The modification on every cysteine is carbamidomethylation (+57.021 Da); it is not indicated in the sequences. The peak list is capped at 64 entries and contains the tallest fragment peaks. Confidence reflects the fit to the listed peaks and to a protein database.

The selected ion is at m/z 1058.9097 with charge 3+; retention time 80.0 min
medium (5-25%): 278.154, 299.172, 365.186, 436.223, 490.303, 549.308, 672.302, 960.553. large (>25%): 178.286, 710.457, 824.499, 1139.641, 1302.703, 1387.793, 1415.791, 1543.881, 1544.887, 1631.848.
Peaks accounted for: 1139.641 (b10); 1415.791 (b12); 1631.848 (y16); 1302.703 (b11); 1387.793 (a12); 1544.887 (b13 13C); 710.457 (b6); 1543.881 (b13); 824.499 (b7); 960.553 (y9); 436.223 (y4); 549.308 (y5); 299.172 (int. IQG); 365.186 (y3); 278.154 (y2)
Plausible peptides: {"RVLLLDNLSDYIKPGMSVEAIQGIIASMK": "90%"}
PTMs: none
Chemical formula: C141H240N36O42S2
Monoisotopic mass: 3173.7192 Da
Precursor error: -3.8 ppm
Explained intensity: 82%
Organism: Escherichia coli
Observed mass: 3173.707 Da

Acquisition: Sampled organism(s): Escherichia coli. Conditions of this sample: run type: fraction series; strain: K12; material: affinity pull-down eluate from cell lysate; genotype: SPA-tagged yacL; treatment: anti-FLAG pull-down, bait YacL; extract: sulfo-SDA crosslinked tryptic peptides, peptide size exclusion fraction; fraction: SEC fraction 07. The protease used was trypsin. Source instrument: Orbitrap Fusion Lumos.